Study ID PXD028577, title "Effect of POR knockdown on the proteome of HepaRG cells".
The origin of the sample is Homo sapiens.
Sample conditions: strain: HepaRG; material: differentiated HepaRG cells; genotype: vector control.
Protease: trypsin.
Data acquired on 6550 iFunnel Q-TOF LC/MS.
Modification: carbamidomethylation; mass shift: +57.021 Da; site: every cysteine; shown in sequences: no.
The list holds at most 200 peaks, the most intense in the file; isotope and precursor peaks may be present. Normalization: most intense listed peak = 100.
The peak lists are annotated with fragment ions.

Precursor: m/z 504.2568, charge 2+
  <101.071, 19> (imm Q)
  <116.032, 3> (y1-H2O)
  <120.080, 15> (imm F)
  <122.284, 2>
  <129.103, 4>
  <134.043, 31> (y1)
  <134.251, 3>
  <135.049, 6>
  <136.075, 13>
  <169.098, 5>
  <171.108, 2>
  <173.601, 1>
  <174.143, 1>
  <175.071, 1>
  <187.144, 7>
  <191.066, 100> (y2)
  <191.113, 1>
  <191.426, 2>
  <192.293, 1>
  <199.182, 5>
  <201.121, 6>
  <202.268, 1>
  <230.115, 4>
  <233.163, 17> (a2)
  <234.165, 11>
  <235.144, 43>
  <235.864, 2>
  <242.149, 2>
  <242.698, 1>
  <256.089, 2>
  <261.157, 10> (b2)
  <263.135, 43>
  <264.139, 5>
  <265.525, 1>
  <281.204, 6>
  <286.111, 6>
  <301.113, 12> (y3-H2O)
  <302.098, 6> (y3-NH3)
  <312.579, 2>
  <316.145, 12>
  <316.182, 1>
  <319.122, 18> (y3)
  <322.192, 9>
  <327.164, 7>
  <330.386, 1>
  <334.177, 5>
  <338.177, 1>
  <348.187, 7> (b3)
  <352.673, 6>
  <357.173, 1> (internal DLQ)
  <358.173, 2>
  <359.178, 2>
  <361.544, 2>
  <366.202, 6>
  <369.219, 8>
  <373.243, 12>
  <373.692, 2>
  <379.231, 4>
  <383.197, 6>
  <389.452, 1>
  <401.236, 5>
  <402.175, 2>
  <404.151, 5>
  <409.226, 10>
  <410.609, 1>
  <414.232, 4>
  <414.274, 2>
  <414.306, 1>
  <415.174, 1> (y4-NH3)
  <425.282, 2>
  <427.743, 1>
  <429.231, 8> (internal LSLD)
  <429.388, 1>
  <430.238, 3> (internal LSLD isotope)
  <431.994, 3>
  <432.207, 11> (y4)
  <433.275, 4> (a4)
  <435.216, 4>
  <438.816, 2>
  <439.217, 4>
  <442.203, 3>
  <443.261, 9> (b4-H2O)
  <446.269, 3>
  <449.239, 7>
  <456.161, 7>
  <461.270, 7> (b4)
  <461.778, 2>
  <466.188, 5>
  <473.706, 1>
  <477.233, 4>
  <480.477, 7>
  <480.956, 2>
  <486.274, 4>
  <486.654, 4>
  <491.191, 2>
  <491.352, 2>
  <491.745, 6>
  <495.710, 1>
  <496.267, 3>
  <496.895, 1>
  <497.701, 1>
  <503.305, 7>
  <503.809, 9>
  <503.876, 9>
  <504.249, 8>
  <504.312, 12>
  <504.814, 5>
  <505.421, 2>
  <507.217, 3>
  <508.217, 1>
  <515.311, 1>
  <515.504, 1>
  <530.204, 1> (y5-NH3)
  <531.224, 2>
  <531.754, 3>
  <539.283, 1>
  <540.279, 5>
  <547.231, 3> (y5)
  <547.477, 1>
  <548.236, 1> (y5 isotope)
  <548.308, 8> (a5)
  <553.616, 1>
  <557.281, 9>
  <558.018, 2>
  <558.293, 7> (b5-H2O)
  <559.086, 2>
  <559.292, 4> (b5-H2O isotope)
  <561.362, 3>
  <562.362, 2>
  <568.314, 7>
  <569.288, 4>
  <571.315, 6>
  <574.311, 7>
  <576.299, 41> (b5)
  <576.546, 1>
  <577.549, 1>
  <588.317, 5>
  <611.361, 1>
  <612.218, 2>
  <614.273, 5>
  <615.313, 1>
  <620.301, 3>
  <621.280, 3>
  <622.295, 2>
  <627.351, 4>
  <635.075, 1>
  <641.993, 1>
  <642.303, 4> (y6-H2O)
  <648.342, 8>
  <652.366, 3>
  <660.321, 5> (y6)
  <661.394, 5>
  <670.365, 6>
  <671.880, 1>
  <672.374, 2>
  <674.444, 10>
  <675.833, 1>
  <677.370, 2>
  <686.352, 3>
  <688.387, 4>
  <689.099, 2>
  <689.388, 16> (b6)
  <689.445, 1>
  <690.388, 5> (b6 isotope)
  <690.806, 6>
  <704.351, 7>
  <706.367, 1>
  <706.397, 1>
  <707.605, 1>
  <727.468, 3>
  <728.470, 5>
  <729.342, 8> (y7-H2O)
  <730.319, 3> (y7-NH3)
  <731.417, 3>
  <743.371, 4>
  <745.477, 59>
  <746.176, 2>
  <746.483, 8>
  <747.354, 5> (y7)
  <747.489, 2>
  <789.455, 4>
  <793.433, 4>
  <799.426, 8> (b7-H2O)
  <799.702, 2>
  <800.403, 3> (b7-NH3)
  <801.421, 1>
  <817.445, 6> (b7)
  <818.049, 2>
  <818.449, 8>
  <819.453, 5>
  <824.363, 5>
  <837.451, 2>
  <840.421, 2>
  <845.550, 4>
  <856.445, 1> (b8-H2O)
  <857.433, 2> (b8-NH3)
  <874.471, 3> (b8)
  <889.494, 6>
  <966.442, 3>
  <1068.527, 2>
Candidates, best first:
1. FLSLDLQGD, 99%
PTMs: none
Molecular formula: C45H70N10O16
Calculated mass: 1006.4971 Da
Share of listed intensity explained: 36%
Bonds covered: 7 of 8
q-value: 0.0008
Species: Homo sapiens
Measured neutral mass: 1006.499 Da
Specificity: one end was not made by the enzyme